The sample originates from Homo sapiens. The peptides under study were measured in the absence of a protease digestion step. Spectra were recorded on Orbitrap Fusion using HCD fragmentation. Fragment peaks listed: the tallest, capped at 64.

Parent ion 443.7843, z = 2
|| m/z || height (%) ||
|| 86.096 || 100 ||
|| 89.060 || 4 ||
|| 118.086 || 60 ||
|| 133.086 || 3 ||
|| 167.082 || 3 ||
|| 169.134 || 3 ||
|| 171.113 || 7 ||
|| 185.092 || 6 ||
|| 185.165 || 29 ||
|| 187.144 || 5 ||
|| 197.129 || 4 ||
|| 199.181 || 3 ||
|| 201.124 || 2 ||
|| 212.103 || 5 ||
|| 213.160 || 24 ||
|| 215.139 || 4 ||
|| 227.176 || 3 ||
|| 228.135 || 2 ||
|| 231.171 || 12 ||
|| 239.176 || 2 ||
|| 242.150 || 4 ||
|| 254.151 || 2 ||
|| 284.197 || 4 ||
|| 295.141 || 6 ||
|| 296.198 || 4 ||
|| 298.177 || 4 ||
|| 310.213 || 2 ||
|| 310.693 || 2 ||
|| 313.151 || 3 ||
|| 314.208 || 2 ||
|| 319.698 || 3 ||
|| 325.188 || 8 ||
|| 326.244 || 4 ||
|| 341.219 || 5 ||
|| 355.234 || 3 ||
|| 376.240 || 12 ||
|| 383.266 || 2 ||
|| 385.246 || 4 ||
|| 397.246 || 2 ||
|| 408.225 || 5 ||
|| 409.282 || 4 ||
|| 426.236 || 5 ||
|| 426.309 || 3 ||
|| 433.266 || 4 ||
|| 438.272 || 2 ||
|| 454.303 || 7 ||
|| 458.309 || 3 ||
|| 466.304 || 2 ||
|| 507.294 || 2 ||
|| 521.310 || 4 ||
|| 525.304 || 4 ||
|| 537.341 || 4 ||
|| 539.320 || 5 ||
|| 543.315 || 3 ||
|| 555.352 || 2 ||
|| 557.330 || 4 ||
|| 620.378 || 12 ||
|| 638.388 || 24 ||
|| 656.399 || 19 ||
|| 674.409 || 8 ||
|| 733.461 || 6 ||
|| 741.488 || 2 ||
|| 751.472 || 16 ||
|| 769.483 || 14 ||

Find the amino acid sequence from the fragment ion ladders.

A neutral mass of 885.554 Da follows from the precursor at m/z 443.7843 with charge 2+.

y series, read from the C-terminus, starting from water plus a proton (19.018):
y1 118.086: +99.068 = V
y2 231.171: +113.085 = L/I
y4 433.266: +202.095 = a gap that may be A + M, or C + V, or T + T (this step gives no order)
y? 674.409: +241.143 = a gap that may be L/I + Q (this step gives no order)
Mass difference, last y ion to MH+: 212.15 = a gap that may be L/I + V (this step gives no order)

b ions: N-terminus first, starting mass one proton (1.007):
b2 213.160: +212.153 = a gap that may be L/I + V (this step gives no order)
b3 326.244: +113.084 = L/I
b4 383.266: +57.022 = G
b5 454.303: +71.037 = A
b6 555.352: +101.049 = T
b7 656.399: +101.047 = T
b8 769.483: +113.084 = L/I
From the end of the b ladder to the whole peptide (MH+, less water): 99.07 = V

Combined: (212.153 Da)LGATTLV. These steps give only the mass of each gap. L stands for leucine or isoleucine, which have the same mass.

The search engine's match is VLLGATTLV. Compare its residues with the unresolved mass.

212.153 = VL (calculated 212.152)
Total: 885.554 Da calculated, 885.554 Da from the precursor.

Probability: 99%
Fragment matches: 118.086: y1, 231.171: y2, 433.266: y4, 674.409: y7, 213.160: b2, 326.244: b3, 383.266: b4, 454.303: b5, 555.352: b6, 656.399: b7, 769.483: b8, 314.208: y3-H2O, 543.315: y6-H2O, 537.341: b6-H2O, 638.388: b7-H2O, 751.472: b8-H2O, 185.165: a2, 426.309: a5, 741.488: a8, 171.113: int LG, 187.144: int TL-CO, 197.129: int TL-H2O, 199.181: int LL-CO, 215.139: int TL, 227.176: int LL, 242.150: int LGA, 284.197: int LLG, 355.234: int LLGA, 86.096: Imm-L/I